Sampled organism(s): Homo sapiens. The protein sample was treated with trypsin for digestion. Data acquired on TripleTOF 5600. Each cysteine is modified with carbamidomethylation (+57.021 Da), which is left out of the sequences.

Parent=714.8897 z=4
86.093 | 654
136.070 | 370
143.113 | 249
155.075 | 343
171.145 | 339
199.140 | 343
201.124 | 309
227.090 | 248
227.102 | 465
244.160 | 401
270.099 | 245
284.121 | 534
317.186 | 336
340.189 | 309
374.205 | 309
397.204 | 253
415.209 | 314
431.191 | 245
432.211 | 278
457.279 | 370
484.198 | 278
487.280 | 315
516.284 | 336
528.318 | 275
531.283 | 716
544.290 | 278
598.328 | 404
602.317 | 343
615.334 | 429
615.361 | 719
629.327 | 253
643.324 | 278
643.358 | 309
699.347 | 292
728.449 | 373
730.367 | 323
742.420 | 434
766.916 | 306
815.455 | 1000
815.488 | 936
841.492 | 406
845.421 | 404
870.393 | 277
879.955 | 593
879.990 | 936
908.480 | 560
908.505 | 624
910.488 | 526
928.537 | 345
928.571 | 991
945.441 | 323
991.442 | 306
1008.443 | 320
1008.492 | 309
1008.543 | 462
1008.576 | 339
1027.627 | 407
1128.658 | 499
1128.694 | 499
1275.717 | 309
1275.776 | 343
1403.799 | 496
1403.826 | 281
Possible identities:
* VVFGPELVSLGPEEQFTVLSLSAGRPK 0.99
Bond coverage: 15 of 26; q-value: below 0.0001; Protein: Major vault protein (MVP, Q14764); Residues: 480-506; Taxon: Homo sapiens
Peak annotations: y5+ 528.318; y6+ 615.361; y7+ 728.449; y8+ 815.488; y9+ 928.571; y10+ 1027.627; y11+ 1128.658; y12+ 1275.717; y13+ 1403.799; y14++ 766.916; y16++ 879.990; y17++ 908.480; y19++ 1008.543; b6+ 629.327; b7+ 742.420; b8+ 841.492; y6-NH3+ 598.328; b9-H2O+ 910.488; int PEL 340.189; int FGPE 431.191